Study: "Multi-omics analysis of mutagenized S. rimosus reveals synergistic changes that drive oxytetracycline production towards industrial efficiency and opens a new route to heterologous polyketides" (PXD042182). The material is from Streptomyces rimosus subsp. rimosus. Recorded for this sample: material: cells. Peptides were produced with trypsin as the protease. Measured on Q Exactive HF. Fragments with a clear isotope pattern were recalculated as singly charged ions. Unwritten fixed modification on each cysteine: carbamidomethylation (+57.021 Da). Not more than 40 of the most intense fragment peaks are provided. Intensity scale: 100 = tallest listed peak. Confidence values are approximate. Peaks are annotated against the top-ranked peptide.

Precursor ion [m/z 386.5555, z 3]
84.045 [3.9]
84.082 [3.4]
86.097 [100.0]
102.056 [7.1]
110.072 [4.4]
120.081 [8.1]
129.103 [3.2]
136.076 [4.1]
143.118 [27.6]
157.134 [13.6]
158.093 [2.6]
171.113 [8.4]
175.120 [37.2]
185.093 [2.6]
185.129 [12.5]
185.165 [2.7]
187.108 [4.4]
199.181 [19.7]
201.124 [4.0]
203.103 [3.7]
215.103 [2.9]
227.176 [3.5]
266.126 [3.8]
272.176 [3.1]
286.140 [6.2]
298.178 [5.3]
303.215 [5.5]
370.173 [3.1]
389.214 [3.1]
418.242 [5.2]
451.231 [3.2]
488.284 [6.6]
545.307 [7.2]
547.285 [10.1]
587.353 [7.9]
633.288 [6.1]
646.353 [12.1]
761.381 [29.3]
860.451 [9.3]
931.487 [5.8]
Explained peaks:
84.045: imm(E-H2O)
84.082: imm(K-NH3)
86.097: imm(L/I)
102.056: imm(E)
129.103: y1-H2O
143.118: int(AV-CO)
157.134: int(IA-CO)
171.113: int(AV)
185.129: int(IA)
187.108: int(VD-CO)
199.181: a2
215.103: int(VD)
227.176: b2
286.140: int(AVD)
303.215: y2
418.242: y3
547.285: y4
646.353: y5
761.381: y6
860.451: y7
931.487: y8
Suggested sequence: IIAVDVEDRK (99%)
Modified residues: none
Calculated monoisotopic mass: 1156.6452 Da
Explained intensity: 71%
Cleavages seen: 7 of 9
Protein's organism: Streptomyces rimosus
Neutral mass: 1156.645 Da